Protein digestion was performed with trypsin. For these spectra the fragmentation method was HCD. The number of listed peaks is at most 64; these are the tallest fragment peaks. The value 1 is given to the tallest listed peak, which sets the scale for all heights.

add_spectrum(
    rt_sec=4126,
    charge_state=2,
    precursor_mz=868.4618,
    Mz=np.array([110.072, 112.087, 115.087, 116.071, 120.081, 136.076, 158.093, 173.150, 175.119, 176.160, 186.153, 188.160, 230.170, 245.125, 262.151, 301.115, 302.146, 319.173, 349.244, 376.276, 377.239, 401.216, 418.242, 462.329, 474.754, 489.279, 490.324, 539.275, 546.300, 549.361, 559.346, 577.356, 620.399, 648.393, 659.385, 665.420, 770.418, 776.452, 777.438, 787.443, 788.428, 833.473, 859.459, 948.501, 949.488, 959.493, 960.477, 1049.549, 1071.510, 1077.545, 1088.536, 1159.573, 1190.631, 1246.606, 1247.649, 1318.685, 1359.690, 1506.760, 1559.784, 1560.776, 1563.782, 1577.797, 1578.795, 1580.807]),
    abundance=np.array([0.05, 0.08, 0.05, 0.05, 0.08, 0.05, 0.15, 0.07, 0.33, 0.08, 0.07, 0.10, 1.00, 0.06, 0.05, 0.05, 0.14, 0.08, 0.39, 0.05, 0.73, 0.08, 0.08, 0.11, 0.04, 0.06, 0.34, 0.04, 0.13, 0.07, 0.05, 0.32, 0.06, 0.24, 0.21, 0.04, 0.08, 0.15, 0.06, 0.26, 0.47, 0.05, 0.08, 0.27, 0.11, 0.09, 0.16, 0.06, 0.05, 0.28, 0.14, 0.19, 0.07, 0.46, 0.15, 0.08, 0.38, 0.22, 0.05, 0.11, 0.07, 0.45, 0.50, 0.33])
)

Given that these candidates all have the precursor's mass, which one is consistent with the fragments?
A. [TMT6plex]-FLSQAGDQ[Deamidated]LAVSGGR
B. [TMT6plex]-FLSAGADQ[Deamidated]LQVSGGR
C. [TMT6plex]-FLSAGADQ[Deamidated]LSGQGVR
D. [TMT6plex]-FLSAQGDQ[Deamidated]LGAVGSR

Final answer: D, [TMT6plex]-FLSAQGDQ[Deamidated]LGAVGSR.

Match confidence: 99%
Peak identities: cleaved tag at 230.170 | b(1) at 377.239 | y(8) at 788.428 | y(13) at 1246.606 | a(1) at 349.244 | y(14) at 1359.690 | b(2) at 490.324 | y(1) at 175.119 | b(3) at 577.356 | b(8) at 1077.545 | b(7) at 948.501 | b(4) at 648.393 | y(7) at 659.385 | y(12) at 1159.573 | y(10) at 960.477 | y(1)-NH3 at 158.093 | b(5) at 776.452 | b(10) at 1247.649 | y(3)-NH3 at 302.146 | y(11) at 1088.536 | y(6) at 546.300 | a(2) at 462.329 | imm R-NH3 at 112.087 | precursor-H2O^2+ at 859.459 | imm F at 120.081 | y(4)-NH3 at 401.216 | y(8)-H2O at 770.418 | y(4) at 418.242 | y(3) at 319.173 | b(11) at 1318.685 | b(9) at 1190.631 | a(3) at 549.361 | y(2)-NH3 at 245.125 | a(4) at 620.399 | a(8) at 1049.549 | y(5) at 489.279 | y(2) at 262.151 | b(3)-H2O at 559.346 | internal QGD at 301.115 | y(11)-NH3 at 1071.510 | b(6) at 833.473